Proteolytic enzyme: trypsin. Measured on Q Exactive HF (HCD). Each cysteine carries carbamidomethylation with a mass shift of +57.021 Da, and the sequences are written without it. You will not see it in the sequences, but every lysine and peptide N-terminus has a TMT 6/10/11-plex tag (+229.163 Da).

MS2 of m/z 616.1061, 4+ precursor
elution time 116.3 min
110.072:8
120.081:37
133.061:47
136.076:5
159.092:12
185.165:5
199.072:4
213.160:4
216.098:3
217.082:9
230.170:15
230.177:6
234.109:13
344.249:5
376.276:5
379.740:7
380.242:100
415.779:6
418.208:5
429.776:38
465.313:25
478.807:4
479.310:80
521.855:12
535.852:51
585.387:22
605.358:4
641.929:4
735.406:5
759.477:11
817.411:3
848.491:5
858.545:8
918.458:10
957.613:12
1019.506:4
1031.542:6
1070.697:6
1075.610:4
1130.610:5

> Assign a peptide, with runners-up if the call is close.
KGDVVIVLTGWRPGSGFTN
Estimated probability: 99%

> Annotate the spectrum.
133.06  y1 +N
234.11  y2 +T
418.21  y8 2+
759.48  b3 +KGD
380.24  b3 2+
858.55  b4 +V
429.78  b4 2+
957.61  b5 +V
479.31  b5 2+
1070.70  b6 +I
535.85  b6 2+
585.39  b7 2+ +V
641.93  b8 2+ +L
216.10  y2-H2O
217.08  y2-NH3
185.17  int VI-CO
213.16  int VI
120.08  immonium F
159.09  immonium W
230.17  cleaved tag

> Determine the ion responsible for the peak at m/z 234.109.
m/z 234.109 represents y2, namely the last 2 residues (TN), charge 1+.

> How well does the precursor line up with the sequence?
A theoretical m/z of 616.1046 puts the error at +2.4 ppm.